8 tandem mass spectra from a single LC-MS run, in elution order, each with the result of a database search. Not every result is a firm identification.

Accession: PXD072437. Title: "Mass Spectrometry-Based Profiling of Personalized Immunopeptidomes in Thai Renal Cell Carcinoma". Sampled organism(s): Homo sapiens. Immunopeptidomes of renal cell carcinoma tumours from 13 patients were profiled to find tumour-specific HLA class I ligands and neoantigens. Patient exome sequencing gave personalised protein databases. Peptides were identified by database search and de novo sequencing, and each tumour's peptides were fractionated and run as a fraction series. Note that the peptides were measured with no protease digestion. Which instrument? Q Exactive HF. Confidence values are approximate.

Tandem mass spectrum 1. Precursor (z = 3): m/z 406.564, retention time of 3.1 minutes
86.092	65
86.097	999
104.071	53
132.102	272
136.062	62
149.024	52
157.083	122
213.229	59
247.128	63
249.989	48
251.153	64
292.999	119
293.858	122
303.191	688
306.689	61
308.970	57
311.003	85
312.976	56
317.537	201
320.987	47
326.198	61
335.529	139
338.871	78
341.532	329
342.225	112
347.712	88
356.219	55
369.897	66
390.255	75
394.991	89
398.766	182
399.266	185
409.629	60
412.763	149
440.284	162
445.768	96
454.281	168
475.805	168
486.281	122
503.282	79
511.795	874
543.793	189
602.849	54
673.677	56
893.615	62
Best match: GRNRKVIM(ox)DL
Estimated probability: 0.99
Calculated mass: 1216.6710 Da
Protein match: Interferon-induced protein 44 (IFI44, Q8TCB0)
Residues: 118-127
Marked peaks: 86.097 Imm-L/I, 132.102 y1, 247.128 y2, 306.689 b5(2+), 347.712 b6-NH3(2+), 356.219 b6(2+), 412.763 b7(2+), 445.768 y7(2+), 486.281 b8(2+), 543.793 b9(2+)

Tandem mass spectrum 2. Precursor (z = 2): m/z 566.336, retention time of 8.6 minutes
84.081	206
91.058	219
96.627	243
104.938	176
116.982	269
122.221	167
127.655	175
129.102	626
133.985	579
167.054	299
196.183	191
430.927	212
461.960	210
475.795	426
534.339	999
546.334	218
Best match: unidentified

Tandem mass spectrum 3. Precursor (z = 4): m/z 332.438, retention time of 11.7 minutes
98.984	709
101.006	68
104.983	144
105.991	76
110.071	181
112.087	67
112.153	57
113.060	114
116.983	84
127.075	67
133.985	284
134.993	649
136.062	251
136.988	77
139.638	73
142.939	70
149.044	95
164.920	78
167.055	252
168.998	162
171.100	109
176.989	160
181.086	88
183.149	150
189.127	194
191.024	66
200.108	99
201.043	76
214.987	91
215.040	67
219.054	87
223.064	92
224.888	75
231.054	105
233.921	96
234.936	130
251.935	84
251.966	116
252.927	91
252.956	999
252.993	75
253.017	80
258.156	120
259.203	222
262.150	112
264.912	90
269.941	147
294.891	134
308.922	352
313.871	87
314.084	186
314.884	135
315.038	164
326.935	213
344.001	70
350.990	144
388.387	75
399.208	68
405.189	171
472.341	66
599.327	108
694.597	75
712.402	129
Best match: RTM(ox)PLLSLHSR
Estimated probability: 0.90
Calculated mass: 1325.7238 Da
Protein match: Ornithine decarboxylase antizyme 1 (OAZ1, P54368)
Residues: 32-42
Marked peaks: 110.071 Imm-H, 112.087 Imm-R-NH3, 200.108 y3(2+), 258.156 b2, 262.150 y2, 399.208 y3, 405.189 b3, 599.327 y5, 712.402 y6

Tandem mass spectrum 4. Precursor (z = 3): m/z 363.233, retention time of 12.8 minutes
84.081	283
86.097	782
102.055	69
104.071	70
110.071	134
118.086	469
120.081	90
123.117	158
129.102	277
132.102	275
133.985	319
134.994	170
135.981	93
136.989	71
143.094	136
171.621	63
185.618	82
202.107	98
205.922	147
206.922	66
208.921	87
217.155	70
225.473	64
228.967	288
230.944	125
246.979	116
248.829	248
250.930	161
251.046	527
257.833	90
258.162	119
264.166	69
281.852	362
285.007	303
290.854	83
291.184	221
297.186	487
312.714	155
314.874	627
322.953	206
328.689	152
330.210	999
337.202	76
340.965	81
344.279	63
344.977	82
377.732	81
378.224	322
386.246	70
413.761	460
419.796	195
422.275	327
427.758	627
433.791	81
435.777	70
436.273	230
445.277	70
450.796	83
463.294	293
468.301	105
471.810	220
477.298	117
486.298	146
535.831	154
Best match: GRRFRVVVV
Estimated probability: 0.90
Calculated mass: 1086.6774 Da
Protein match: Translation initiation factor eIF2B subunit delta (EIF2B4, Q9UI10)
Residues: 353-361
Marked peaks: 118.086 y1, 120.081 Imm-F, 185.618 b3(2+), 217.155 y2, 328.689 b5-NH3(2+), 337.202 b5(2+), 377.732 b6-H2O(2+), 378.224 b6-NH3(2+), 427.758 b7-NH3(2+), 436.273 b7(2+), 477.298 b8-NH3(2+)

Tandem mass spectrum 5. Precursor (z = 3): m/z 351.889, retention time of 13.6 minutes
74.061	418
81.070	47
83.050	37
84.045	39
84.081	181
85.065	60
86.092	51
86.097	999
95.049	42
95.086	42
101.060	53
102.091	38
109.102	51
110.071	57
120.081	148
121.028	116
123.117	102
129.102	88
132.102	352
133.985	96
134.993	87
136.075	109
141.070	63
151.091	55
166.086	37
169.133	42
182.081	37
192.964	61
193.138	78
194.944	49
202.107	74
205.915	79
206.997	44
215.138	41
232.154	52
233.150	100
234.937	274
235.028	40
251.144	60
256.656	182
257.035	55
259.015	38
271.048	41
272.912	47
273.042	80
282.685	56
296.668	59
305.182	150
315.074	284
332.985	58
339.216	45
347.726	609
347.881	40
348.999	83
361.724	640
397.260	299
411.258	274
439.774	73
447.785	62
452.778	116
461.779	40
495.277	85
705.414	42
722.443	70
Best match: RRAQPLVTL
Estimated probability: 0.99
Calculated mass: 1052.6455 Da
Protein match: Glutaminase kidney isoform, mitochondrial (GLS, O94925)
Residues: 26-34
Marked peaks: 74.061 Imm-T, 84.045 Imm-Q-NH3, 86.097 Imm-L/I, 132.102 y1, 215.138 y2-H2O, 233.150 y2, 256.656 b4(2+), 296.668 b5-NH3(2+), 305.182 b5(2+), 361.724 b6(2+), 411.258 b7(2+), 452.778 b8-H2O(2+), 461.779 b8(2+), 495.277 b4-NH3, 705.414 b6-NH3, 722.443 b6

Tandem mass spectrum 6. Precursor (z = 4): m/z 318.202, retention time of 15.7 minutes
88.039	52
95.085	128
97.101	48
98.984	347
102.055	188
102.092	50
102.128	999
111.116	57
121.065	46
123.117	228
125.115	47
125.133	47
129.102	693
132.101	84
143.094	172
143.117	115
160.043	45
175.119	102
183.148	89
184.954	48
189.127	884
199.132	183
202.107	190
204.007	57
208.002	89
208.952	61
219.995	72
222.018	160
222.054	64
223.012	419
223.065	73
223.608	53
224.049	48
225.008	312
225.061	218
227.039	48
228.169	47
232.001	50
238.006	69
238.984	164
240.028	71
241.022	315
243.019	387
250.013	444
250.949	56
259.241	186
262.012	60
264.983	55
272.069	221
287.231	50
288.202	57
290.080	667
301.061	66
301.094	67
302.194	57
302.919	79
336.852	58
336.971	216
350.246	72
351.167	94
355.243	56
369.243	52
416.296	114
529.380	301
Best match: KVVEDGILKLR
Estimated probability: 0.90
Calculated mass: 1268.7816 Da
Protein match: Catenin alpha-1 (CTNNA1, P35221)
Residues: 155-165
Marked peaks: 88.039 Imm-D, 102.055 Imm-E, 175.119 y1, 228.169 b2, 288.202 y2, 350.246 y6(2+), 416.296 y3, 529.380 y4

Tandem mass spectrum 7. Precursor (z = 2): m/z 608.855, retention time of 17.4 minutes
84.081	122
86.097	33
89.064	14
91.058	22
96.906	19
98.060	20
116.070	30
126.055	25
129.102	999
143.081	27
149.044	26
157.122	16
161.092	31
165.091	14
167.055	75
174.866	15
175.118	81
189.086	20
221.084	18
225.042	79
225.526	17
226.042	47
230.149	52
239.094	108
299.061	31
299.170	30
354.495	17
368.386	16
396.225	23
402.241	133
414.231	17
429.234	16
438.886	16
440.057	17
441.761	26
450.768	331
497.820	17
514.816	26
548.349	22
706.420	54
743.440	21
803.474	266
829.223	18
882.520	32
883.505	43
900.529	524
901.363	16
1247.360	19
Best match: STKPPGTFLLR
Estimated probability: 0.99
Calculated mass: 1215.6976 Da
Protein match: Signal transducer and activator of transcription 3 (STAT3, P40763)
Residues: 599-609
Marked peaks: 84.081 Imm-K-NH3, 86.097 Imm-L/I, 161.092 a2, 175.118 y1, 189.086 b2, 230.149 internal-TK, 299.170 b3-H2O, 396.225 b4-H2O, 402.241 y7(2+), 414.231 b4, 441.761 y8-H2O(2+), 450.768 y8(2+), 514.816 y9(2+), 548.349 y4, 706.420 y6, 803.474 y7, 882.520 y8-H2O, 883.505 y8-NH3, 900.529 y8

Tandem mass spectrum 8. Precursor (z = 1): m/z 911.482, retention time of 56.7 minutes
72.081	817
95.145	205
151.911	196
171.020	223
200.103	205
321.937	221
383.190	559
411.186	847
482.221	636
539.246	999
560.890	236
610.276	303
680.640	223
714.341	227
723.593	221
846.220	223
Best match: (pyro)-QEAVAGAAVL
Estimated probability: 0.70
Marked peaks: 72.081 Imm-V, 200.103 internal-AGA, 383.190 a4, 411.186 b4, 482.221 b5, 539.246 b6, 610.276 b7